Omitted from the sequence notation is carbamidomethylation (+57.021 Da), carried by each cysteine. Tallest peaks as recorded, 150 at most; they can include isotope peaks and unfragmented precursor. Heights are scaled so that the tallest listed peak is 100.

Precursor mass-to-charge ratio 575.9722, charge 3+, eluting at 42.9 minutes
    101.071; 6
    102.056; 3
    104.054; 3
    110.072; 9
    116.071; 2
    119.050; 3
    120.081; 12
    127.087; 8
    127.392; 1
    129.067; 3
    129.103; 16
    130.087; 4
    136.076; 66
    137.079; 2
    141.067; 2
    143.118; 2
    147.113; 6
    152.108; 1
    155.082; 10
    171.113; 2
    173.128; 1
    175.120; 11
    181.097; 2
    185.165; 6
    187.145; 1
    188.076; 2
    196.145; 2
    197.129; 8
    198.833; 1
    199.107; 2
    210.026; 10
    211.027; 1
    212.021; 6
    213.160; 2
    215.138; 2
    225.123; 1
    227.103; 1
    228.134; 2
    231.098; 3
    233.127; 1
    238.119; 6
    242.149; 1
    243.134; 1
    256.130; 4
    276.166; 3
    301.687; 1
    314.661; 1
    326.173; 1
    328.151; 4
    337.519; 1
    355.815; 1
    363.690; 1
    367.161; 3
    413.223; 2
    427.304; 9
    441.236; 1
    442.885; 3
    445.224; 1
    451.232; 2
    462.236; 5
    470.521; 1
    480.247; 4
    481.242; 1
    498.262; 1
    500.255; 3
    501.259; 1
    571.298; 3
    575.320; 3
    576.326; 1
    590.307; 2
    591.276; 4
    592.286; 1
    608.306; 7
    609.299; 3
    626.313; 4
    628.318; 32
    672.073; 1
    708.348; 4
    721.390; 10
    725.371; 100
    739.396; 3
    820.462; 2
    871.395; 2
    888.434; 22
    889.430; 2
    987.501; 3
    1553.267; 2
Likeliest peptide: QLGPTELVYPGASHTR
ID confidence: 0.99
Competing matches: none found
Modifications: none
Chemical formula: C76H120N22O24
Calculated monoisotopic mass: 1724.8846 Da
Precursor mass error: +5.9 ppm
Matched intensity: 73%
Bond coverage: 11 of 15
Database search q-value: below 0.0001
Protein: HD domain-containing protein (FUT82_15730, A0A0B7H226)
Position in protein: 50-65
Residues whose order the peaks leave open: Q1-L2, G3-E6
Assignments: y1 at 175.120, y2 at 276.166, y3 at 413.223, y4 at 500.255, y5 at 571.298, y6 at 628.318, y6++ at 314.661, y7 at 725.371, y8 at 888.434, y9 at 987.501, b2 at 242.149, b6 at 626.313, b7 at 739.396, y7-NH3 at 708.348, y8-NH3 at 871.395, b2-NH3 at 225.123, b5-NH3 at 480.247, b6-H2O at 608.306, b6-NH3 at 609.299, b7-H2O at 721.390, b8-H2O at 820.462, a1 at 101.071, internal GP-CO at 127.087, internal GA at 129.067, internal LG-CO at 143.118, internal GP at 155.082, internal LG at 171.113, internal PT-H2O at 181.097, internal LV-CO at 185.165, internal PT at 199.107, internal LV at 213.160, internal EL-CO at 215.138, internal TE at 231.098, internal GPT-H2O at 238.119, internal EL at 243.134, internal GPT at 256.130, internal PTE at 328.151, internal PTEL at 441.236, Imm-E at 102.056, Imm-H at 110.072, Imm-Y at 136.076, Imm-Y isotope at 137.079, y4 isotope at 501.259, y8 isotope at 889.430

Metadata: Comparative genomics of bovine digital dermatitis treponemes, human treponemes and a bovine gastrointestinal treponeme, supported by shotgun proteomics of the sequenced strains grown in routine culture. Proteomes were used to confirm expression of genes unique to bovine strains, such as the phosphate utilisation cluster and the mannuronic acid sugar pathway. For digestion, trypsin was used. Measured on Q Exactive.